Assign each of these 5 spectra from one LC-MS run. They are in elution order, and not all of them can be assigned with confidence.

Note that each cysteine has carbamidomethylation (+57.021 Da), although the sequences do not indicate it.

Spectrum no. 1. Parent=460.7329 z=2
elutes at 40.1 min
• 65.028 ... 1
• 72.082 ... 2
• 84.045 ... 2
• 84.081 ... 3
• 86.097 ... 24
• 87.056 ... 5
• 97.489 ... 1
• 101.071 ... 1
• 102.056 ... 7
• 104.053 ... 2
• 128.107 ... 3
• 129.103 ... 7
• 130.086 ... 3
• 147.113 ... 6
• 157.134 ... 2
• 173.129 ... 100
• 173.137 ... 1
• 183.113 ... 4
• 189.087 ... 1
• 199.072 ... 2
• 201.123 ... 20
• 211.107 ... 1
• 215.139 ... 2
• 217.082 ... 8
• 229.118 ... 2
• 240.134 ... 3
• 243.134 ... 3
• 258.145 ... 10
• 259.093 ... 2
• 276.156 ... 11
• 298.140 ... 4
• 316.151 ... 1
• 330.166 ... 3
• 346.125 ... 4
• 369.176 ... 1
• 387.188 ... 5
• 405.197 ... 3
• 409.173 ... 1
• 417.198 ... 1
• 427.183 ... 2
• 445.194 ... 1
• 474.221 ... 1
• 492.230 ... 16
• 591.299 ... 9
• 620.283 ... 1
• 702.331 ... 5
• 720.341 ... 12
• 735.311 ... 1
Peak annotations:
147.11  y1+
276.16  y2+
405.20  y3+
492.23  y4+
591.30  y5+
720.34  y6+
201.12  b2+
330.17  b3+
129.10  y1-H2O+
130.09  y1-NH3+
258.15  y2-H2O+
387.19  y3-H2O+
474.22  y4-H2O+
702.33  y6-H2O+
183.11  b2-H2O+
173.13  a2+
189.09  SE-CO internal
199.07  SE-H2O internal
211.11  EV-H2O internal
215.14  LE-CO internal
217.08  SE internal
229.12  EV internal
243.13  LE internal
259.09  EE internal
298.14  EVS-H2O internal
316.15  EVS internal
346.13  SEE internal
445.19  EVSE internal
72.08  imm. V
84.05  imm. E-H2O
84.08  imm. K-NH3
86.10  imm. L/I
102.06  imm. E
Likeliest peptide: SLEVSEEK
Match confidence: 95%

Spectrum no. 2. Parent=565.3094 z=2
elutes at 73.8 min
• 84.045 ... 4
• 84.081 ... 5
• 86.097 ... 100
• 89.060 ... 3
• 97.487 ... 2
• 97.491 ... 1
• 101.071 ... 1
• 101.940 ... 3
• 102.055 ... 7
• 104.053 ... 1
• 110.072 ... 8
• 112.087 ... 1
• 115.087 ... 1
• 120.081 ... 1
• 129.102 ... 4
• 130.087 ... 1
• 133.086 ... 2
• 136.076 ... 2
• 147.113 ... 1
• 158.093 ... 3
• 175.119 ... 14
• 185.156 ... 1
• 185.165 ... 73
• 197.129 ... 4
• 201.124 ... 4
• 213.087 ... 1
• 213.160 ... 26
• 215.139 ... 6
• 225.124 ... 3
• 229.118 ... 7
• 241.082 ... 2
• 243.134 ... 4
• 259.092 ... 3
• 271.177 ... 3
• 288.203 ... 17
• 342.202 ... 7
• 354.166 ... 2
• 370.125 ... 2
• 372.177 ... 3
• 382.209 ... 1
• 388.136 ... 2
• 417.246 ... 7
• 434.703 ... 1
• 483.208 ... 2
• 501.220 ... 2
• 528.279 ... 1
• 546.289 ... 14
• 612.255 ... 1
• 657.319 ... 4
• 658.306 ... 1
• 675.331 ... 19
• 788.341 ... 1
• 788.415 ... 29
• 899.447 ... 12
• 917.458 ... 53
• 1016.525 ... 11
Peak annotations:
175.12  y1+
288.20  y2+
417.25  y3+
546.29  y4+
675.33  y5+
788.42  y6+
917.46  y7+
1016.53  y8+
213.16  b2+
342.20  b3+
158.09  y1-NH3+
271.18  y2-NH3+
528.28  y4-H2O+
657.32  y5-H2O+
658.31  y5-NH3+
899.45  y7-H2O+
185.17  a2+
201.12  VE-CO internal
215.14  EL-CO internal
225.12  EL-H2O internal
229.12  VE internal
241.08  EE-H2O internal
243.13  EL internal
259.09  EE internal
354.17  ELE-H2O internal
370.13  EEE-H2O internal
372.18  ELE internal
388.14  EEE internal
501.22  ELEE internal
84.05  imm. E-H2O
86.10  imm. L/I
102.06  imm. E
112.09  imm. R-NH3
Likeliest peptide: IVELEEELR
Match confidence: 99%

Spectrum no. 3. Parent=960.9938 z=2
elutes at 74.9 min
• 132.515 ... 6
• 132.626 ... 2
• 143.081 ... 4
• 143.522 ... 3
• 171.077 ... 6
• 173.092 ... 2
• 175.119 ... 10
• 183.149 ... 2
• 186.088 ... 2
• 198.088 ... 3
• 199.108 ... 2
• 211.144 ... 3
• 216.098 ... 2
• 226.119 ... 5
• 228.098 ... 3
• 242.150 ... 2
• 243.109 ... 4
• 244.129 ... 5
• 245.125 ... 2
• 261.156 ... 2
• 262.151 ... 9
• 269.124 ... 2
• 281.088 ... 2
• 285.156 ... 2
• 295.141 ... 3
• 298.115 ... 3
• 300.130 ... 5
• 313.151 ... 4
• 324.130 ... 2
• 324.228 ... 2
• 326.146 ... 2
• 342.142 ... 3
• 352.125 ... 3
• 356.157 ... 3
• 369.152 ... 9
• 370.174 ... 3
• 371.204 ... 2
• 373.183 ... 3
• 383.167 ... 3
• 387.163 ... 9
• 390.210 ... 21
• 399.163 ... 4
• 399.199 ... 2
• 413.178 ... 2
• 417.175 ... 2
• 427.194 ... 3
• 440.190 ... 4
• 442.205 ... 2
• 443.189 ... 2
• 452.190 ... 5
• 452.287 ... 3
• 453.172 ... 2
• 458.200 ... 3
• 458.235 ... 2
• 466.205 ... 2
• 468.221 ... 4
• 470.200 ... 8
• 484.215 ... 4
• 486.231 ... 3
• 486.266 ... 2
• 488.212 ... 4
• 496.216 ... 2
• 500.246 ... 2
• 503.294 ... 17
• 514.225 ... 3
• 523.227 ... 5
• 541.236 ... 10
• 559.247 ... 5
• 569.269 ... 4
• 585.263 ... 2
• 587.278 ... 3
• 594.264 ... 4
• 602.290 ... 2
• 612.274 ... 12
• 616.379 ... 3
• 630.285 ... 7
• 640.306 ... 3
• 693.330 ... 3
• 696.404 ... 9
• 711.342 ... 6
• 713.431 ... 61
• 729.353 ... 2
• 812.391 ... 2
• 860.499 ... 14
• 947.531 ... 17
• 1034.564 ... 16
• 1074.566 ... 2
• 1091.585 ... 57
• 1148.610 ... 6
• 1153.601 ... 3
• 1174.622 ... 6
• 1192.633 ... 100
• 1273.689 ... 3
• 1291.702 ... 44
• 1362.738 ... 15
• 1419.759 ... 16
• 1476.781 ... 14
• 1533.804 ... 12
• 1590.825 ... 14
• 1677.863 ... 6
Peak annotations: nothing assigned
Likeliest peptide: no confident match

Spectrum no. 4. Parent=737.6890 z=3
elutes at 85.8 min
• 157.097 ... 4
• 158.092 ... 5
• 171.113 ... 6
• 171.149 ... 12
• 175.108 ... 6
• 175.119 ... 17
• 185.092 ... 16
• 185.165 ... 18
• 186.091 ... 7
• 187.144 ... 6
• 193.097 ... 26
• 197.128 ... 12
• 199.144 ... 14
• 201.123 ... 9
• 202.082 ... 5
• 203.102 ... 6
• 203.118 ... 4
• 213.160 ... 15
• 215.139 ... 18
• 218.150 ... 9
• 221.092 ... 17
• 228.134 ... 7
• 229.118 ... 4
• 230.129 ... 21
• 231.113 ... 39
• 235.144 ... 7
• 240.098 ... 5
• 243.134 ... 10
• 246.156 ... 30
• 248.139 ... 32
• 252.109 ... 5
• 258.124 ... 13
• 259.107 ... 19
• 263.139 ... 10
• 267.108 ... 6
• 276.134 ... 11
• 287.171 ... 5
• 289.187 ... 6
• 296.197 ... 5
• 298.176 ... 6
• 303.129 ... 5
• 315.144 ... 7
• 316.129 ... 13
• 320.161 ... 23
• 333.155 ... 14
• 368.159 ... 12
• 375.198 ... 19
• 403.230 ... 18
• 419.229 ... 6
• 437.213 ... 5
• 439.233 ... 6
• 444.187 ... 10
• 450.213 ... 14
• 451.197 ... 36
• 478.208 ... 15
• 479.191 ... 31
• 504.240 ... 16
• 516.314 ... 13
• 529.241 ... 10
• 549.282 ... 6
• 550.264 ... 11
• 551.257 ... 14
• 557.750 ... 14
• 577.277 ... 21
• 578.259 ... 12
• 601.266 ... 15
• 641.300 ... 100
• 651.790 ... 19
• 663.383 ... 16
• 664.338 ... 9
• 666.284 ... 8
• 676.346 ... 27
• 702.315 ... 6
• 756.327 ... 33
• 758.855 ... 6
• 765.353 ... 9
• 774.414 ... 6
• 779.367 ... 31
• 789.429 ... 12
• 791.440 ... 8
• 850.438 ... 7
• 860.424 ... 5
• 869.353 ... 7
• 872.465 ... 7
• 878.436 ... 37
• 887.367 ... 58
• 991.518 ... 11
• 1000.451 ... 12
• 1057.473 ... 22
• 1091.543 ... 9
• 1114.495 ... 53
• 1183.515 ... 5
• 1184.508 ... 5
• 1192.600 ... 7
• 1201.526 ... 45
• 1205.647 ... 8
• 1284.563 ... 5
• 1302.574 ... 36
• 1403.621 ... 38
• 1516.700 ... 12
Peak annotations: nothing assigned
Likeliest peptide: no peptide assigned

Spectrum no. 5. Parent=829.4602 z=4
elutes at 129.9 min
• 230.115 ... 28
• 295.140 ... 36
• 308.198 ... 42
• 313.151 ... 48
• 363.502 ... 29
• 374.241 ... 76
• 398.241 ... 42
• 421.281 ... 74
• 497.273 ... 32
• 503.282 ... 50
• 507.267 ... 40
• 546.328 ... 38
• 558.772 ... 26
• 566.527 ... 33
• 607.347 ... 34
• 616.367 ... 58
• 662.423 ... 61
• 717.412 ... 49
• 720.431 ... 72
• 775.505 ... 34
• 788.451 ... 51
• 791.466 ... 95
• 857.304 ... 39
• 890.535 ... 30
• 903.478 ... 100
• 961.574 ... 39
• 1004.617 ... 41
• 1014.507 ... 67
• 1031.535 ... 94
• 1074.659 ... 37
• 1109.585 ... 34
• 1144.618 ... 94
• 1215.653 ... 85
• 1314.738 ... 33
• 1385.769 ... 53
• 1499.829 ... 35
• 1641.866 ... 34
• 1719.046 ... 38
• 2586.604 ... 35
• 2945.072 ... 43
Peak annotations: nothing assigned
Likeliest peptide: none found

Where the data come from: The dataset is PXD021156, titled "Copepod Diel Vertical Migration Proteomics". Protease: trypsin. The mass spectrometer used was Q Exactive, with HCD as the fragmentation method.